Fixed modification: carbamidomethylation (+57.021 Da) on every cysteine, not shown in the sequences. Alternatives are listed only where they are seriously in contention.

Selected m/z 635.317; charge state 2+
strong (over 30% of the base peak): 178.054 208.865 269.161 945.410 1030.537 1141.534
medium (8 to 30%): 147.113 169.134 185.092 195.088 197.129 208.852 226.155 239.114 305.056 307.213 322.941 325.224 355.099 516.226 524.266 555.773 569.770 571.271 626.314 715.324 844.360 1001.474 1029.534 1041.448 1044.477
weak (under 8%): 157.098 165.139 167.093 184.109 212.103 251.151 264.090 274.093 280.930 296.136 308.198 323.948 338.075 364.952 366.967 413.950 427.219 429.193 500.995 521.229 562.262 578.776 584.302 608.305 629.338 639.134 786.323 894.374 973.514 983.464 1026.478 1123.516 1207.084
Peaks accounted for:
mz,ion
269.161,y2 +HL
429.193,y3 +C
516.226,y4 +S
715.324,y6 +AQ
844.360,y7 +E
945.410,y8 +T
1044.477,y9 +V
1141.534,y10 +P
571.271,y10++
226.155,b2 +KP
325.224,b3 +V
1001.474,b9
569.770,b10++ +H
251.151,y2-H2O
1026.478,y9-H2O
1123.516,y10-H2O
562.262,y10-H2O++
307.213,b3-H2O
308.198,b3-NH3
983.464,b9-H2O
626.314,precursor-H2O++
427.219,internal-PVTE
Best match: KPVTEAQSCHL [99%]
Modified residues: only the fixed ones
Formula: C53H88N16O18S
Monoisotopic mass: 1268.6183 Da
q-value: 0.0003
Protein match: Inhibitor of carbonic anhydrase (Inhca, Q9DBD0)
Precursor neutral mass: 1268.619 Da

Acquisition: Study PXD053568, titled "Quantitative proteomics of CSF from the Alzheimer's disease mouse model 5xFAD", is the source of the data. The sample originates from Mus musculus. Sample details: material: cerebrospinal fluid. Digestion was done with trypsin. Acquisition: HCD on Q Exactive HF.